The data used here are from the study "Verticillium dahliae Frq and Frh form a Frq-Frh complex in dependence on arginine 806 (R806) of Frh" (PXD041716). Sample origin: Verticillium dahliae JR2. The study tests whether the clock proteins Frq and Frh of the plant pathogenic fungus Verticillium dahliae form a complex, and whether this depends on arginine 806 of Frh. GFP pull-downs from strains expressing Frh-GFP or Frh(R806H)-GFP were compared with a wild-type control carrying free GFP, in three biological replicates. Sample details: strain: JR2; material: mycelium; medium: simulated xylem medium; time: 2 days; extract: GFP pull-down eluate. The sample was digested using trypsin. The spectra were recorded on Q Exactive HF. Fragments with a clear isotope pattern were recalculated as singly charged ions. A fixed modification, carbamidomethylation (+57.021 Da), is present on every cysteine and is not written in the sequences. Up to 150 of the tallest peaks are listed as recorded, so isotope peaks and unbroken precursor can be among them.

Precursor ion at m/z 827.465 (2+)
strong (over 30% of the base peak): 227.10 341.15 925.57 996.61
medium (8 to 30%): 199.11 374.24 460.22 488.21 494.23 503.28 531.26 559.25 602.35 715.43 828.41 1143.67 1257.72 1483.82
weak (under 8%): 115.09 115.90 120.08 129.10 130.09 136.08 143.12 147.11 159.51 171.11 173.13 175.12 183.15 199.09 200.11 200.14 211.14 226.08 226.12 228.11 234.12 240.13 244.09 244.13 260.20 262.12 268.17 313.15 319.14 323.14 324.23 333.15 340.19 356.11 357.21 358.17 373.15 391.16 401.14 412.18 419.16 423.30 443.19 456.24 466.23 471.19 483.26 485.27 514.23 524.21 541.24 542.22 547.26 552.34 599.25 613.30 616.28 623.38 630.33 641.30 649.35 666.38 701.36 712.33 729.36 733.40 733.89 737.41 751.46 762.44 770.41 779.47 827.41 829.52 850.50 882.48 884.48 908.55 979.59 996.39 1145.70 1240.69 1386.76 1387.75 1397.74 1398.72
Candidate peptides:
  GLPENFAPLLVENIK | 0.99
PTMs: none; Formula: C77H124N18O22; Calculated monoisotopic mass: 1652.9138 Da; Observed mass: 1652.915 Da; Order taken from the database: G1-L2, P8-L9
Identified fragments:
y8 925.57
y9 996.61
internal-PEN 341.15
internal-PE 227.10
y11 1257.72
internal-PE-CO 199.11
y4 503.28
y10 1143.67
y13 1483.82
internal-PENF 488.21
internal-PENFA 559.25
y5 602.35
y3 374.24
b5-NH3 494.23
y6 715.43
a2 143.12
internal-NF 262.12
internal-PLLVEN 666.38
internal-PLL 324.23
internal-NFA 333.15
internal-PLLV 423.30
y12 13C 1387.75
y12 1386.76
internal-PLLVE 552.34
y1 147.11
internal-LP 211.14
b6-NH3 641.30
internal-EN 244.09
imm. F 120.08
y4-H2O 485.27
internal-ENF-H2O 373.15
internal-PE 13C 228.11
internal-LVEN 456.24
internal-NF-CO 234.12
y1-NH3 130.09
b3 268.17
y2 260.20
y1-H2O 129.10
b2 171.11
a7 701.36
internal-ENF 391.16
b7 729.36
y13-NH3 2+ 733.89
y8-NH3 908.55
y3-NH3 357.21
internal-LP-CO 183.15
b7-NH3 712.33
internal-PEN-H2O 323.14
y9-NH3 979.59
internal-LPE 340.19
internal-EN-H2O 226.08
y13-H2O 2+ 733.40
y11-NH3 1240.69